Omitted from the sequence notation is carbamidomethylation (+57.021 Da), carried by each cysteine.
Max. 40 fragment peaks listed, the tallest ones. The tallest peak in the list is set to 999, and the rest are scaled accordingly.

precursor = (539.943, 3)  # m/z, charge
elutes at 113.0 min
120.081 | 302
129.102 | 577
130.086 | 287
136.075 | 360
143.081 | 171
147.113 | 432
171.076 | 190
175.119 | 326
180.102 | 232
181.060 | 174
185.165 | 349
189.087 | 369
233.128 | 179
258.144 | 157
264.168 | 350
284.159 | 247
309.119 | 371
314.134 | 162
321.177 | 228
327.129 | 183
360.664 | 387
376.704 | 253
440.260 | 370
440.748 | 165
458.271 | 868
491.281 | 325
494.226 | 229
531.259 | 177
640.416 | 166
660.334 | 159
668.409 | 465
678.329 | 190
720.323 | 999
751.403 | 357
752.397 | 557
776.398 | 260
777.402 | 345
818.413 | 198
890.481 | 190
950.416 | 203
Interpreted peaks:
147.113	y(1) +K
494.226	y(4) +SME
720.323	y(6) +PE
360.664	y(6)++
950.416	y(8) +TE
458.271	b(4)
668.409	b(6) +PL
129.102	y(1)-H2O
130.086	y(1)-NH3
258.144	y(2)-H2O
440.260	b(4)-H2O
440.748	b(8)-H2O++
640.416	a(6)
314.134	int. PES
Candidates: {"RITSPLTEPESMEK": "fairly confident, 90%"}
Formula: C68H116N18O25S | Intensity explained: 44% | Bonds covered: 5 of 13 | Protein match: Proteasome subunit alpha type (TRIADDRAFT_19919, B3RIP1) | Position in protein: 53-66 | Stretches of unproven order: R1-S4, P5-L6, T7-E8, P9-E10, S11-E13

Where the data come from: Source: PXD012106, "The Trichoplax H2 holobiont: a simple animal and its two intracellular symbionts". Derived from Trichoplax sp. H2. Experimental condition: material: whole animals. The protease here was trypsin. MS instrument: Q Exactive | fragmentation: HCD.